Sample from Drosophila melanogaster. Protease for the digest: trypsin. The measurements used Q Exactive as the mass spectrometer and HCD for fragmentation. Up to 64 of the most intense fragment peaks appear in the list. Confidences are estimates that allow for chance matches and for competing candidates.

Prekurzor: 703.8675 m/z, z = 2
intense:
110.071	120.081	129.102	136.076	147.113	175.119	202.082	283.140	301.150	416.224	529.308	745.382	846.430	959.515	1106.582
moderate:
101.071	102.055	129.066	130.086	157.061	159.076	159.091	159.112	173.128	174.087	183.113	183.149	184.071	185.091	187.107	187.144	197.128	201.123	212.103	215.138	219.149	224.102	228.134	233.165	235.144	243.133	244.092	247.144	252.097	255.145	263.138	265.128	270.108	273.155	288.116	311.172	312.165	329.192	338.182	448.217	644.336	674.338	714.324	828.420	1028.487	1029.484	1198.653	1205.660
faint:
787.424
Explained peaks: 175.119 = y1+, 329.192 = y3+, 416.224 = y4+, 529.308 = y5+, 644.336 = y6+, 745.382 = y7+, 846.430 = y8+, 959.515 = y9+, 1106.582 = y10+, 1205.660 = y11+, 202.082 = b2+, 301.150 = b3+, 448.217 = b4+, 312.165 = y3-NH3+, 828.420 = y8-H2O+, 184.071 = b2-H2O+, 283.140 = b3-H2O+, 174.087 = a2+, 273.155 = a3+, 159.112 = internal SV-CO, 173.128 = internal IS-CO, 183.113 = internal IS-H2O, 185.091 = internal SP, 187.107 = internal SV, 187.144 = internal LT-CO, 197.128 = internal LT-H2O, 201.123 = internal IS, 215.138 = internal LT, 219.149 = internal VF-CO, 247.144 = internal VF, 120.081 = imm(F)
Proposed sequence: NSVFLTTDISPGR
How sure: firm
PTMs: none
Elemental formula: C61H99N17O21
Precursor mass error: +0.2 ppm
Cleavages seen: 10 of 12
Neutral mass: 1405.720 Da
Order taken from the database: N1-S2, P11-G12